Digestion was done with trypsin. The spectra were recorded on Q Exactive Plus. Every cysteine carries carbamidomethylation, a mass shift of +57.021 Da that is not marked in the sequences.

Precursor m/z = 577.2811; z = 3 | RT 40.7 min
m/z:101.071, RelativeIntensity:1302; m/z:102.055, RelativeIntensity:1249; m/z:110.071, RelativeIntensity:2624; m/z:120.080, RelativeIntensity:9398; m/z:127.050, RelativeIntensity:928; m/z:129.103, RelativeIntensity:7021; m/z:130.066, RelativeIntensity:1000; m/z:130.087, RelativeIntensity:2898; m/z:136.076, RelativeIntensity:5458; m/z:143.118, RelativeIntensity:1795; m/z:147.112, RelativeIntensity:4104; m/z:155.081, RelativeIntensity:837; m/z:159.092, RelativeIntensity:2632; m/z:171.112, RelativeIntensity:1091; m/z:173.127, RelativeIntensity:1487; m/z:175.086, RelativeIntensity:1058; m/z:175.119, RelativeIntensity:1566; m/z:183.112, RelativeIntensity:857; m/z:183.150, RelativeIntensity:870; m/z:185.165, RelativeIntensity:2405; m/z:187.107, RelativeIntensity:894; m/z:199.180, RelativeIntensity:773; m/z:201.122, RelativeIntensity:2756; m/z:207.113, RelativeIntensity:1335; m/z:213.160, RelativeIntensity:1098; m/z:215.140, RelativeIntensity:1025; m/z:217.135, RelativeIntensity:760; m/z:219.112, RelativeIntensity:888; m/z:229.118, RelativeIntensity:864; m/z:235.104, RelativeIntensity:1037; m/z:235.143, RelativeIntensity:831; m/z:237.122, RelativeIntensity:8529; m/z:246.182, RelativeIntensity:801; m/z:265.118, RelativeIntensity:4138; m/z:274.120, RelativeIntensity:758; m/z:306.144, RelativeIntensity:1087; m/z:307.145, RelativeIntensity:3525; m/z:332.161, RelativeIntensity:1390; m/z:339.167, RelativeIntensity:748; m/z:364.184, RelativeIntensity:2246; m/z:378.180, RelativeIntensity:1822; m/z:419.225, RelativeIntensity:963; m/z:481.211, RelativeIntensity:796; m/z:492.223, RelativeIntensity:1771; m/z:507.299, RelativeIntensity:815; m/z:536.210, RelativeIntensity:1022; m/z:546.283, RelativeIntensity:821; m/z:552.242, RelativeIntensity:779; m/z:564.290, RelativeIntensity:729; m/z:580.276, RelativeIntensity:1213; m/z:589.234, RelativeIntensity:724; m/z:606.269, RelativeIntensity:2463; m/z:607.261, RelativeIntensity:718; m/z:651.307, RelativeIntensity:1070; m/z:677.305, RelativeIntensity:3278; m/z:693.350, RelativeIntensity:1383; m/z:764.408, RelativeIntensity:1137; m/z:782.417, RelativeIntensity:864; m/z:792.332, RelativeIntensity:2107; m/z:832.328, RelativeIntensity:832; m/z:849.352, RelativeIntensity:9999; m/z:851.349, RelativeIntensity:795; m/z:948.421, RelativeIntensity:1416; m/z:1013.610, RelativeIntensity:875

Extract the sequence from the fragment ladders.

The uncharged mass of the precursor at m/z 577.2811 (3+) is 1728.821 Da.

y series | from C-terminus | start H2O + H+ (19.018):
y1 147.112: +128.094 = K
y2 307.145: +160.033 = C(+57.02)
y3 378.180: +71.035 = A
y4 492.223: +114.043 = N
y5 606.269: +114.046 = N
y6 677.305: +71.036 = A
y7 792.332: +115.027 = D
y8 849.352: +57.020 = G
y9 948.421: +99.069 = V
End of the y ladder to MH+: 781.41 = a gap that this step does not resolve

b ladder, read from the N-terminal end, beginning with a proton (1.007):
b2 265.118: +264.111 = a gap that could be T + Y
b3 364.184: +99.066 = V
b? 782.417: +418.233 = a gap that this step does not resolve

That gives [264.111 Da]V[418.233 Da]VGDANNACK; these steps do not settle the rest.

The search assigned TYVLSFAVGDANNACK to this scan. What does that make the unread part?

TY weighs 264.111, for the gap of 264.111.
LSFA weighs 418.222, for the gap of 418.233.
Peptide mass: 1728.814 Da (calculated).

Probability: 99%
Ions assigned: 147.11 is y_1; 307.15 is y_2; 378.18 is y_3; 492.22 is y_4; 606.27 is y_5; 677.31 is y_6; 792.33 is y_7; 849.35 is y_8; 948.42 is y_9; 265.12 is b_2; 364.18 is b_3; 782.42 is b_7; 129.10 is y_1-H2O; 130.09 is y_1-NH3; 589.23 is y_5-NH3; 832.33 is y_8-NH3; 764.41 is b_7-H2O; 237.12 is a_2; 143.12 is int AV-CO; 171.11 is int AV; 173.13 is int LS-CO; 183.11 is int LS-H2O; 185.17 is int VL-CO; 201.12 is int LS; 213.16 is int VL; 219.11 is int FA; 306.14 is int SFA; 120.08 is imm. F; 136.08 is imm. Y